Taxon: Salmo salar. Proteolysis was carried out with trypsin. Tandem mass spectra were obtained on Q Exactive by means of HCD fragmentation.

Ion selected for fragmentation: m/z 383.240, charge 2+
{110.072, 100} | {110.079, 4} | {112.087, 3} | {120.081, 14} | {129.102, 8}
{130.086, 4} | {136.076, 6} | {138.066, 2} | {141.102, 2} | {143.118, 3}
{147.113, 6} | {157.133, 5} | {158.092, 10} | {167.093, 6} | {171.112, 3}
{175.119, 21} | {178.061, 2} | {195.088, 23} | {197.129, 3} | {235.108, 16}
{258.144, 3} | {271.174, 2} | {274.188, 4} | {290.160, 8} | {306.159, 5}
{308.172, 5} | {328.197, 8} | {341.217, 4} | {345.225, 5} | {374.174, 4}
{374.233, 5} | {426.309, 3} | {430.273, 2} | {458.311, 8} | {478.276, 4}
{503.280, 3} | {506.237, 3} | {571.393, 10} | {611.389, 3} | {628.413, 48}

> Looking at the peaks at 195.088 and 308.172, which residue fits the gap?
Gap 113.084: leucine or isoleucine (L/I), residue mass 113.084.

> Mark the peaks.
y1 = 175.119, y3 = 345.225, y4 = 458.311, y5 = 571.393, y6 = 628.413, b2 = 195.088, b3 = 308.172, b5 = 478.276, y1-NH3 = 158.092, y2-NH3 = 271.174, y3-NH3 = 328.197, y6-NH3 = 611.389, b3-H2O = 290.160, a2 = 167.093, precursor-H2O^2 = 374.233, int. GL-CO = 143.118, int. GL = 171.112, int. GLLG = 341.217, H immonium = 110.072, R-NH3 immonium = 112.087

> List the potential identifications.
HGLLGLR
P(correct): 99%
Could also be: n/a

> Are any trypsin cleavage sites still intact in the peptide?
No missed sites.